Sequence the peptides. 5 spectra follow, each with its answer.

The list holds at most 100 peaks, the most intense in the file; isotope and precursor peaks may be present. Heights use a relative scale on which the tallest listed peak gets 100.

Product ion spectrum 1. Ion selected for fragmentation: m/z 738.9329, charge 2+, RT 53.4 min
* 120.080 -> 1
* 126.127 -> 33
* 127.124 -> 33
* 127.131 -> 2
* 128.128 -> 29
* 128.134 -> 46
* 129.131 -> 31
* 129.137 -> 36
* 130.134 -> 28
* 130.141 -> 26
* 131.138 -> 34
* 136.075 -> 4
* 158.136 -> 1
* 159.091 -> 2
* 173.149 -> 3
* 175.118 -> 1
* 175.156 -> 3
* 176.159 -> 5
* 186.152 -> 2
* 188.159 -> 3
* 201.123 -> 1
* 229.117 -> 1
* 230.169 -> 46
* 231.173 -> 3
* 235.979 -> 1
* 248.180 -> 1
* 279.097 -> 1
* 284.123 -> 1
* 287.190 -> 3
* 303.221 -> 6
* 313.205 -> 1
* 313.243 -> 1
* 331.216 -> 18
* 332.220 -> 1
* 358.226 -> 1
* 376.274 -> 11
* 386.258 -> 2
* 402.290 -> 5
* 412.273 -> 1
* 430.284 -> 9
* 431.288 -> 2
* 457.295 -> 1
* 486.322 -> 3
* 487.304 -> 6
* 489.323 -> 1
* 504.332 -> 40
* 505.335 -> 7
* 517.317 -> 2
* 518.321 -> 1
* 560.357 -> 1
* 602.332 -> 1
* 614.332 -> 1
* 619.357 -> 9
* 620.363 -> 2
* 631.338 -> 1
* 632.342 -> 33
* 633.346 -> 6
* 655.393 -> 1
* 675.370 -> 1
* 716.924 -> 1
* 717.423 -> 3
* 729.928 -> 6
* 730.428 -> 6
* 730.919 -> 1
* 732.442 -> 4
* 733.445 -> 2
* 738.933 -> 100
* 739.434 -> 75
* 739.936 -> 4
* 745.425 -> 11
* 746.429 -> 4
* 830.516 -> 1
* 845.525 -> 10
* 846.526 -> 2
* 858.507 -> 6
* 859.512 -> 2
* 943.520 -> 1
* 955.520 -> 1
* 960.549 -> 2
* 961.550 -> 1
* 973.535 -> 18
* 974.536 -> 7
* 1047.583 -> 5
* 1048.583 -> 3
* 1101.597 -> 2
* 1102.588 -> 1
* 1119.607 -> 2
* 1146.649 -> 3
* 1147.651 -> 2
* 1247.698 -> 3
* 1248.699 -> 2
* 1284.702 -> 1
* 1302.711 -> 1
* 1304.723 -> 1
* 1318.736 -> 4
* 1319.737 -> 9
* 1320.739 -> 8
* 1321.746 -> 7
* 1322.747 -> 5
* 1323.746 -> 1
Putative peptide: [+229.1629]-TVSDLIDQK[+229.1629]
Probability: 0.99
Calculated mass: 1475.8601 Da | Cleavages seen: 8 of 8 | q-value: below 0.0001 | Measured neutral mass: 1475.851 Da
What each peak is: 738.933 [precursor++] | 739.434 [precursor++ M+1] | 230.169 [intact tag] | 128.134 [tag reporter] | 504.332 [y2] | 129.137 [tag reporter] | 131.138 [tag reporter] | 632.342 [b4] | 127.124 [tag reporter] | 126.127 [tag reporter] | 129.131 [tag reporter] | 128.128 [tag reporter] | 130.134 [tag reporter] | 130.141 [tag reporter] | 331.216 [b1] | 973.535 [b7] | 745.425 [b5] | 376.274 [y1] | 845.525 [y5] | 430.284 [b2] | 619.357 [y3] | 974.536 [b7 M+1] | 505.335 [y2 M+1] | 858.507 [b6] | 487.304 [y2-NH3] | 633.346 [b4 M+1] | 729.928 [precursor-H2O++] | 303.221 [a1] | 730.428 [precursor-H2O++ M+1] | 1047.583 [y7] | 402.290 [a2] | 732.442 [y4] | 739.936 [precursor++ M+2] | 746.429 [b5 M+1] | 1146.649 [y8] | 1048.583 [y7 M+1] | 231.173 [intact tag M+1] | 486.322 [y2-H2O] | 1147.651 [y8 M+1] | 1101.597 [b8] | 960.549 [y6] | 846.526 [y5 M+1] | 517.317 [b3] | 127.131 [tag reporter] | 620.363 [y3 M+1] | 859.512 [b6 M+1] | 733.445 [y4 M+1] | 431.288 [b2 M+1] | 614.332 [b4-H2O] | 412.273 [b2-H2O] | 332.220 [b1 M+1] | 961.550 [y6 M+1] | 955.520 [b7-H2O] | 201.123 [int(DL-CO)] | 943.520 [y6-NH3] | 602.332 [y3-NH3] | 489.323 [a3] | 518.321 [b3 M+1] | 830.516 [a6] | 229.117 [int(DL)]

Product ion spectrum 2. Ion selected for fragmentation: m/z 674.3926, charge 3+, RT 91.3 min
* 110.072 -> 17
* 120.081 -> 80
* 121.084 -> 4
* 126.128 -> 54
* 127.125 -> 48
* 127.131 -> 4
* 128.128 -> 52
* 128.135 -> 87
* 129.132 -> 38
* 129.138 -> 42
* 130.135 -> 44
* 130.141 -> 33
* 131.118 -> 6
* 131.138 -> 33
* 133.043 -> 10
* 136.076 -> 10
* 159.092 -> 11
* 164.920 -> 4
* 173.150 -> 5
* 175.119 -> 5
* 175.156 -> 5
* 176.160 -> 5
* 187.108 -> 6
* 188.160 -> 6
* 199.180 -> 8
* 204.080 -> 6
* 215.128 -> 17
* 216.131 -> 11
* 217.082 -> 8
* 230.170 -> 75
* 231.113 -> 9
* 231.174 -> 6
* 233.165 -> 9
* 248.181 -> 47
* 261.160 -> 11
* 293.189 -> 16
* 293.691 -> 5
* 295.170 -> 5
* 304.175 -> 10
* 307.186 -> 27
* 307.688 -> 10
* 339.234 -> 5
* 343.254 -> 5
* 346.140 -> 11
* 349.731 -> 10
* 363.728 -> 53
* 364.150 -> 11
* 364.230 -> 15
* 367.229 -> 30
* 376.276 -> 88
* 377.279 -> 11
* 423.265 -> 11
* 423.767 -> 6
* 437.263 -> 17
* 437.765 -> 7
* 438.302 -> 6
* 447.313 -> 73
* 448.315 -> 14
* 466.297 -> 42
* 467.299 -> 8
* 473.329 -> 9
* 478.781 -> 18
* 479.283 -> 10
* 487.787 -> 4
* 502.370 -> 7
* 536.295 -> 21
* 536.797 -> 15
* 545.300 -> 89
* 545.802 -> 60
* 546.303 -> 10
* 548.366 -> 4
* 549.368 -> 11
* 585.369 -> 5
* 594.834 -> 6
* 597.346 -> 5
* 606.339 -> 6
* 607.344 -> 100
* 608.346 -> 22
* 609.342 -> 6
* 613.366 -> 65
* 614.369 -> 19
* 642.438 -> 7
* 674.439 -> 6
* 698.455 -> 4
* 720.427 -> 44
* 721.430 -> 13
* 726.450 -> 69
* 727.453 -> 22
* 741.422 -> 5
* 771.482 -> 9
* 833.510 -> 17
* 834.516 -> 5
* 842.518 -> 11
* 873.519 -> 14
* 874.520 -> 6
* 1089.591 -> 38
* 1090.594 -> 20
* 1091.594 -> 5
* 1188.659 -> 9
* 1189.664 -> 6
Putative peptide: [+229.1629]-HVFLFTDVLLC[+57.0215]AK[+229.1629]
Probability: 0.99
Calculated mass: 2020.1585 Da | Cleavages seen: 12 of 12 | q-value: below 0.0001 | Measured neutral mass: 2020.156 Da
What each peak is: 607.344 [y3] | 545.300 [b7++] | 376.276 [y1] | 128.135 [tag reporter] | 120.081 [Imm-F] | 230.170 [intact tag] | 447.313 [y2] | 726.450 [b4] | 613.366 [b3] | 545.802 [b7++ M+1] | 126.128 [tag reporter] | 363.728 [b4++] | 128.128 [tag reporter] | 127.125 [tag reporter] | 720.427 [y4] | 130.135 [tag reporter] | 129.138 [tag reporter] | 466.297 [b2] | 1089.591 [b7] | 129.132 [tag reporter] | 131.138 [tag reporter] | 130.141 [tag reporter] | 367.229 [b1] | 307.186 [b3++] | 727.453 [b4 M+1] | 608.346 [y3 M+1] | 536.295 [b7-H2O++] | 1090.594 [b7 M+1] | 614.369 [b3 M+1] | 478.781 [b6-H2O++] | 437.263 [b5++] | 110.072 [Imm-H] | 833.510 [y5] | 536.797 [b7-H2O++ M+1] | 364.230 [b4++ M+1] | 448.315 [y2 M+1] | 873.519 [b5] | 721.430 [y4 M+1] | 364.150 [int(FTD)] | 346.140 [int(FTD-H2O)] | 377.279 [y1 M+1] | 261.160 [int(FL)] | 133.043 [Imm-C(cam)] | 479.283 [b6-H2O++ M+1] | 304.175 [y3++] | 546.303 [b7++ M+2] | 307.688 [b3++ M+1] | 233.165 [int(FL-CO)] | 1188.659 [b8] | 467.299 [b2 M+1] | 217.082 [int(TD)] | 437.765 [b5++ M+1] | 874.520 [b5 M+1] | 438.302 [a2] | 231.174 [intact tag M+1] | 1189.664 [b8 M+1] | 594.834 [b8++] | 1091.594 [b7 M+2] | 339.234 [a1] | 585.369 [a3] | 834.516 [y5 M+1] | 121.084 [Imm-F M+1] | 487.787 [b6++] | 698.455 [a4] | 127.131 [tag reporter]

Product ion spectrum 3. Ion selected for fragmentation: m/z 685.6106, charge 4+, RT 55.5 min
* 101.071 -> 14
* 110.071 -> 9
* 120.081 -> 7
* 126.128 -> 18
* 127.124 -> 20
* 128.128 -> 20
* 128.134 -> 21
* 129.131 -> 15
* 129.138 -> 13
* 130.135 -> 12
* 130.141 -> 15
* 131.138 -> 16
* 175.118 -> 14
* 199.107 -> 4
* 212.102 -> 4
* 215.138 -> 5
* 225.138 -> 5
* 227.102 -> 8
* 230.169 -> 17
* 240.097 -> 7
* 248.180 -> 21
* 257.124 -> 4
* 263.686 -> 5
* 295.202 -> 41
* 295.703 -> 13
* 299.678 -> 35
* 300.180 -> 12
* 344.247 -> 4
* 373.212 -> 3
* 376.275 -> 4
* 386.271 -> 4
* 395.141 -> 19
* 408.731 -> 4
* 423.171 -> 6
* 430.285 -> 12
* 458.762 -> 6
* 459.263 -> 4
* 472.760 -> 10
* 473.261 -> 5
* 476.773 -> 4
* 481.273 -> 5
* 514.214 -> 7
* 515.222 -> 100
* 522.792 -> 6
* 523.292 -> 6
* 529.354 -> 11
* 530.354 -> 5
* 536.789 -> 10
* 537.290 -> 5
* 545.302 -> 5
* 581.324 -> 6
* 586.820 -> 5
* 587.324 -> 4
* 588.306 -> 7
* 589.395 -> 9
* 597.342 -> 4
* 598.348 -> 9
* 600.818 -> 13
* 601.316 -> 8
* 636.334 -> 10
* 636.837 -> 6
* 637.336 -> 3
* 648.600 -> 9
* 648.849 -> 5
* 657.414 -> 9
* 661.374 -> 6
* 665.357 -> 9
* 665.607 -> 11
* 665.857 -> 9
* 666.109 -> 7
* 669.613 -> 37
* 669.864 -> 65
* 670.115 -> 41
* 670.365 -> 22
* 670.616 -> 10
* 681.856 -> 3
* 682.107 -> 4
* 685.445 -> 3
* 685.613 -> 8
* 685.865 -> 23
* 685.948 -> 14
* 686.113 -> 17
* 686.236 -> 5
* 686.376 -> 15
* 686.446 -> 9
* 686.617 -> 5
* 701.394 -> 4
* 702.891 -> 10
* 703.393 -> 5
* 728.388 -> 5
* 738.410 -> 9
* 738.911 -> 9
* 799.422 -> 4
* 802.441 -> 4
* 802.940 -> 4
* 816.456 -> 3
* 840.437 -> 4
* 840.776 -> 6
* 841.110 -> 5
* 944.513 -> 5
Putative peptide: [+229.1629]-RPDFAQQQAM[+15.9949]QQLTFDGK[+229.1629]R
Probability: 0.99
Calculated mass: 2738.4328 Da | Cleavages seen: 13 of 18 | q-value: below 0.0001 | Measured neutral mass: 2738.413 Da
What each peak is: 669.864 [precursor-CH4SO++++ M+1] | 295.202 [y3++] | 670.115 [precursor-CH4SO++++ M+2] | 669.613 [precursor-CH4SO++++] | 299.678 [b3++] | 685.865 [precursor++++ M+1] | 670.365 [precursor-CH4SO++++ M+3] | 128.134 [tag reporter] | 128.128 [tag reporter] | 127.124 [tag reporter] | 126.128 [tag reporter] | 686.113 [precursor++++ M+2] | 230.169 [intact tag] | 131.138 [tag reporter] | 129.131 [tag reporter] | 130.141 [tag reporter] | 175.118 [y1] | 101.071 [Imm-Q] | 600.818 [b8++] | 129.138 [tag reporter] | 295.703 [y3++ M+1] | 300.180 [b3++ M+1] | 130.135 [tag reporter] | 536.789 [b7++] | 636.334 [b9++] | 472.760 [b6++] | 589.395 [y3] | 598.348 [b3] | 685.613 [precursor++++] | 601.316 [b8++ M+1] | 120.081 [Imm-F] | 636.837 [b9++ M+1] | 661.374 [y9++] | 581.324 [b3-NH3] | 537.290 [b7++ M+1] | 944.513 [b6] | 728.388 [b4-NH3] | 473.261 [b6++ M+1] | 799.422 [b5-NH3] | 408.731 [b5++] | 597.342 [y8++] | 386.271 [b1] | 476.773 [y6++] | 816.456 [b5] | 637.336 [b9++ M+2] | 373.212 [b4++]

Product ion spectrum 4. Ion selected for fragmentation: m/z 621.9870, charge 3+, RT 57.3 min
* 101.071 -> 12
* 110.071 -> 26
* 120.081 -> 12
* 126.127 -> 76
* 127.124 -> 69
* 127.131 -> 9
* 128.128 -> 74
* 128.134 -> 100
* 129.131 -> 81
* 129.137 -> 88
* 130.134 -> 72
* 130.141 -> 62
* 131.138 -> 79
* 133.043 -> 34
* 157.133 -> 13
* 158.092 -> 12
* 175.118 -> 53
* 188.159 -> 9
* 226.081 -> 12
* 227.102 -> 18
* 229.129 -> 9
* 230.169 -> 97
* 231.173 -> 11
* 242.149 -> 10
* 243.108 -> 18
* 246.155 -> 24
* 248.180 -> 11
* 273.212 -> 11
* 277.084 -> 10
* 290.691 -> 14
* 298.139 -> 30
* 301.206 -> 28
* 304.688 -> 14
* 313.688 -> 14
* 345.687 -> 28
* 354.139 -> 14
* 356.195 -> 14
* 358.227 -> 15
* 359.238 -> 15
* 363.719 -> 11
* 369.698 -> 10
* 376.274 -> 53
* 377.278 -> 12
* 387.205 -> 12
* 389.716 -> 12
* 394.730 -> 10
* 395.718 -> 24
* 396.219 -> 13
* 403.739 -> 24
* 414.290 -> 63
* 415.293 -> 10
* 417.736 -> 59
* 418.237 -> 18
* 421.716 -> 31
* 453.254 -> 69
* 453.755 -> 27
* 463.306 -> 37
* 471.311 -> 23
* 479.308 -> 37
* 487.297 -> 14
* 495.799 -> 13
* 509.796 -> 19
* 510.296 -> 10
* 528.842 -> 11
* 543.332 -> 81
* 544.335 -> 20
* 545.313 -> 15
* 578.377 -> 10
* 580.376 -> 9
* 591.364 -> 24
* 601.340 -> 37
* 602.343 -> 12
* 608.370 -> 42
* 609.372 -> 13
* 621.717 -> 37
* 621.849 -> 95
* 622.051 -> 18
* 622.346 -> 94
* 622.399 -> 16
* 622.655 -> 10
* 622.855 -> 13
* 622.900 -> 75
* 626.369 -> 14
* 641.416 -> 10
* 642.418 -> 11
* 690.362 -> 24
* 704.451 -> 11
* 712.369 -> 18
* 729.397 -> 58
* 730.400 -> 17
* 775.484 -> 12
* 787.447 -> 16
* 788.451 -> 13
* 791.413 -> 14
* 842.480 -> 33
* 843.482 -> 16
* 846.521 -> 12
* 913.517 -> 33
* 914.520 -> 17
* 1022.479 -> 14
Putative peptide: [+229.1629]-ALEM[+15.9949]TC[+57.0215]AIQNQLAR
Probability: 0.99
Calculated mass: 1862.9545 Da | Cleavages seen: 13 of 13 | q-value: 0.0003 | Measured neutral mass: 1862.939 Da
What each peak is: 128.134 [tag reporter] | 230.169 [intact tag] | 129.137 [tag reporter] | 129.131 [tag reporter] | 543.332 [b3] | 131.138 [tag reporter] | 126.127 [tag reporter] | 128.128 [tag reporter] | 130.134 [tag reporter] | 127.124 [tag reporter] | 414.290 [b2] | 130.141 [tag reporter] | 729.397 [y6] | 175.118 [y1] | 601.340 [y5] | 133.043 [Imm-C(cam)] | 913.517 [y8] | 842.480 [y7] | 301.206 [b1] | 690.362 [b4] | 246.155 [y2] | 544.335 [b3 M+1] | 712.369 [y6-NH3] | 914.520 [y8 M+1] | 730.400 [y6 M+1] | 843.482 [y7 M+1] | 359.238 [y3] | 791.413 [b5] | 626.369 [b4-CH4SO] | 487.297 [y4] | 1022.479 [b7] | 101.071 [Imm-Q] | 602.343 [y5 M+1] | 158.092 [y1-NH3] | 273.212 [a1] | 231.173 [intact tag M+1] | 415.293 [b2 M+1] | 127.131 [tag reporter] | 229.129 [y2-NH3]

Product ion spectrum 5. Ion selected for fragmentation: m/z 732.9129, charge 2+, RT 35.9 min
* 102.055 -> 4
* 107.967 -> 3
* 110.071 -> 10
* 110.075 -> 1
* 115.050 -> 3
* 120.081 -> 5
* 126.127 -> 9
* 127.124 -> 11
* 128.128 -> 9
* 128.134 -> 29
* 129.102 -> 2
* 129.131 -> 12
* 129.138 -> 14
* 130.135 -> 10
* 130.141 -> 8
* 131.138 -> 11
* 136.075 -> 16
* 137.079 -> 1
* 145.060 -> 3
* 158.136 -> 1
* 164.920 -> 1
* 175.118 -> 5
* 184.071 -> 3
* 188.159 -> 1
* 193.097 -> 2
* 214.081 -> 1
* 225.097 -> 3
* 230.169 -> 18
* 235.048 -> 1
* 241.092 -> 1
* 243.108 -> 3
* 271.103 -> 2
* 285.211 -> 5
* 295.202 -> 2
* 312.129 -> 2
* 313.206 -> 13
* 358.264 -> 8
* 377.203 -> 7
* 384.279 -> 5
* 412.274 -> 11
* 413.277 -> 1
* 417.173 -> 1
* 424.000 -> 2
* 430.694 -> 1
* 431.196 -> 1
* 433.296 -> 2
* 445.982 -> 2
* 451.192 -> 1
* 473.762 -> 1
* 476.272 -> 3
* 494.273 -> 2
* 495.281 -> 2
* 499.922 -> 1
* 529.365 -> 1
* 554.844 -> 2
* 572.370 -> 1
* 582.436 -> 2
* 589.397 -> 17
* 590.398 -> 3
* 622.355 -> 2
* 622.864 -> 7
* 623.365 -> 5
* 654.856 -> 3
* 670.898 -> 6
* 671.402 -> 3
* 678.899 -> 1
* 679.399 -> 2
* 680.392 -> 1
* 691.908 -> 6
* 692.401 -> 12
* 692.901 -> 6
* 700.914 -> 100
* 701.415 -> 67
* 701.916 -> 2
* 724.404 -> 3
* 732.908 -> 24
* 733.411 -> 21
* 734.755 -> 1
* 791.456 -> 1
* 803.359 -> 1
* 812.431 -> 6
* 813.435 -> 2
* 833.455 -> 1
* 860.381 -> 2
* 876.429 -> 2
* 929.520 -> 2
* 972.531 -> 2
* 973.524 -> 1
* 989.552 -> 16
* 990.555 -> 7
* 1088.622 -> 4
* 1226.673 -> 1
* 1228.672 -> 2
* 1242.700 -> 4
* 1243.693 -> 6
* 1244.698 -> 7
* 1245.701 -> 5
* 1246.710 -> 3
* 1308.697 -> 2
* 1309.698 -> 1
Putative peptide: [+229.1629]-M[+15.9949]VPTSDK[+229.1629]GR
Probability: 0.99
Calculated mass: 1463.8172 Da | Cleavages seen: 5 of 8 | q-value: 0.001 | Measured neutral mass: 1463.811 Da
What each peak is: 700.914 [precursor-CH4SO++] | 701.415 [precursor-CH4SO++ M+1] | 128.134 [tag reporter] | 230.169 [intact tag] | 589.397 [y3] | 989.552 [y7] | 129.138 [tag reporter] | 129.131 [tag reporter] | 131.138 [tag reporter] | 127.124 [tag reporter] | 412.274 [b2-CH4SO] | 130.135 [tag reporter] | 126.127 [tag reporter] | 128.128 [tag reporter] | 130.141 [tag reporter] | 377.203 [b1] | 990.555 [y7 M+1] | 812.431 [b6-CH4SO] | 175.118 [y1] | 1088.622 [y8] | 590.398 [y3 M+1] | 724.404 [precursor-NH3++] | 476.272 [b2] | 972.531 [y7-NH3] | 495.281 [y7++] | 701.916 [precursor-CH4SO++ M+2] | 813.435 [b6-CH4SO M+1] | 876.429 [b6] | 791.456 [y5] | 413.277 [b2-CH4SO M+1] | 572.370 [y3-NH3]

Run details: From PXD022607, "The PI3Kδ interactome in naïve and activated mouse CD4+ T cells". The sample was prepared from Mus musculus. Conditions of this sample: material: CD4+ T cell blasts; extract: streptavidin affinity purification; mixed: p110δ-AviTag vs control pull-down, unstimulated vs TCR-stimulated. Proteolysis: trypsin. MS2 spectra: HCD, acquired on Q Exactive Plus.